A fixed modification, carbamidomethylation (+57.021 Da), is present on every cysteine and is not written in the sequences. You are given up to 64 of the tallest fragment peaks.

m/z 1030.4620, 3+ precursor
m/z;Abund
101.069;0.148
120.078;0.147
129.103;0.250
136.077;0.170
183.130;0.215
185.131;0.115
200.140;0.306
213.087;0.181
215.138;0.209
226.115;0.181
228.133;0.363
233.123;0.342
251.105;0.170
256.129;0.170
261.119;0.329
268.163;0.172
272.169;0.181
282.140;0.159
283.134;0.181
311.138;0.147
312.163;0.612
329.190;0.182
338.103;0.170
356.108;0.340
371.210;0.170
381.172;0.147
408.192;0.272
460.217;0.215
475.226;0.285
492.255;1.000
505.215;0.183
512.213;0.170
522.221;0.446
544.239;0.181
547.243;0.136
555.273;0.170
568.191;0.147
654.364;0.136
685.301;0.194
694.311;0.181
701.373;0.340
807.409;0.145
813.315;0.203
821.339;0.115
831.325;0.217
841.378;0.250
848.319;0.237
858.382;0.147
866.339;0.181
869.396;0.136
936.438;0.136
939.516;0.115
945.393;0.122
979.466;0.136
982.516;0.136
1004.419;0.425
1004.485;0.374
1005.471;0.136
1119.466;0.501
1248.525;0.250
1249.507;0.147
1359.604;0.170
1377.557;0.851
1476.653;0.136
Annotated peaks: 492.255: y4 | 1377.557: y11 | 312.163: y3-NH3 | 1119.466: y9 | 228.133: b2 | 200.140: a2 | 475.226: y4-NH3 | 408.192: internal-PYF | 841.378: y7 | 329.190: y3 | 272.169: y2 | 694.311: y6 | 866.339: b8 | 136.077: immonium Y | 282.140: b3-NH3 | 120.078: immonium F
Proposed sequence: NLASDDSYIIPYFNVEEDYFSDYGPR (high, 90%)
Molecular formula: C141H193N31O48
Intensity explained: 37%
Bond coverage: 9 of 25
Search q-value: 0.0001
Protein: Patched domain-containing protein 3 (G1SS48)
Taxon: Oryctolagus cuniculus
Residues whose order the peaks leave open: N1-L2, A3-Y8, I9-V15, D18-Y19, S21-D22, P25-R26

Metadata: The sample comes from Oryctolagus cuniculus cuniculus. Experimental condition: strain: paternal line R; material: spermatozoa. The peptides result from digestion with trypsin. The mass spectrometer was TripleTOF 5600.